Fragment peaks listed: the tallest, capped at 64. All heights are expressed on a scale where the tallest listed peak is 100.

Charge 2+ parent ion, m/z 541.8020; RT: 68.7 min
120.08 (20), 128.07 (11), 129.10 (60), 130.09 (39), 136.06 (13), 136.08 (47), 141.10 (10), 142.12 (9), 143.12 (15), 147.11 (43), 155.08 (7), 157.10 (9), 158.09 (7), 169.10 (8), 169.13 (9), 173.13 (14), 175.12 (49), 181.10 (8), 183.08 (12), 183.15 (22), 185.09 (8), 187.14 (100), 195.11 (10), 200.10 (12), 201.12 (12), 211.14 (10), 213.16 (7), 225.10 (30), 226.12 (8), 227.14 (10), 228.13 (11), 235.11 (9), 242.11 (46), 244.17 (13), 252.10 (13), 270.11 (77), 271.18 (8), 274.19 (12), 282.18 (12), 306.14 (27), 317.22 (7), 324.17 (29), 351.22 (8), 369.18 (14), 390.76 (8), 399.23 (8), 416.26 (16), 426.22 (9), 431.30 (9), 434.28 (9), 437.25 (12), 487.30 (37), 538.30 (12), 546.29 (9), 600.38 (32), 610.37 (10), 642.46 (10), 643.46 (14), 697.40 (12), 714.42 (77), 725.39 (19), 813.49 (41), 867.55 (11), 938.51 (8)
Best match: [Delta:H(2)C(2)]-ENVNLAQIR
Confidence: 0.90
Alternative assignments: none
Mods: an acetaldehyde adduct on the N-terminus
Monoisotopic mass: 1081.5880 Da
Error: +1.3 ppm
Matched intensity: 35%
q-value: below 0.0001
Source protein: Coatomer subunit delta (ARCN1, P48444)
Location: 123-131
Organism: Homo sapiens
Precursor neutral mass: 1081.589 Da
Order not shown by the fragments: E1-N2, Q7-I8
What each peak is:
| m/z | ion |
|---|---|
| 270.11 | b2 |
| 714.42 | y6 |
| 175.12 | y1 |
| 242.11 | a2 |
| 813.49 | y7 |
| 487.30 | y4 |
| 600.38 | y5 |
| 416.26 | y3 |
| 369.18 | b3 |
| 252.10 | b2-H2O |
| 697.40 | y6-NH3 |
| 128.07 | a1 |
| 399.23 | y3-NH3 |
| 271.18 | y2-NH3 |
| 158.09 | y1-NH3 |

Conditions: The sample derives from Homo sapiens. Recorded for this sample: strain: OCI-AML5; material: cells. Enzyme used for proteolysis: trypsin. Spectra from Q Exactive HF, fragmentation method HCD.